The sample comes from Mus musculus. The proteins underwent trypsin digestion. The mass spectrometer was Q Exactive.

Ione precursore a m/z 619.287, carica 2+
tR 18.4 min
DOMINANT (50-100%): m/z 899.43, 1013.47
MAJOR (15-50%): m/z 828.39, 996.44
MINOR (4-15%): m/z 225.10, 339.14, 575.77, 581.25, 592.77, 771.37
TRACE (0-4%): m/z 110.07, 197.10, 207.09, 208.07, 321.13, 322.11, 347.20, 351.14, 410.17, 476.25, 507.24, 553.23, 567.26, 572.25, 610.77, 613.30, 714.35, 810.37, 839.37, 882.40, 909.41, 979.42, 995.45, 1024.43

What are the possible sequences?
  SHNAGGTHEATR (confidence 99%)

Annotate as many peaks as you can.
110.07 → imm(H)
197.10 → a2
207.09 → b2-H2O
225.10 → b2
321.13 → b3-H2O
322.11 → b3-NH3
339.14 → b3
347.20 → y3
410.17 → b4
476.25 → y4
507.24 → y10^2
567.26 → y11-NH3^2
575.77 → y11^2
610.77 → precursor-NH3^2
613.30 → y5
714.35 → y6
771.37 → y7
828.39 → y8
882.40 → y9-NH3
899.43 → y9
995.45 → y10-H2O
996.44 → y10-NH3
1013.47 → y10

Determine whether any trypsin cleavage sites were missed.
No site was missed.

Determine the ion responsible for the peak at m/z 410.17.
Ion b4 is the peak at m/z 410.17: the first 4 residues (SHNA), charge 1+.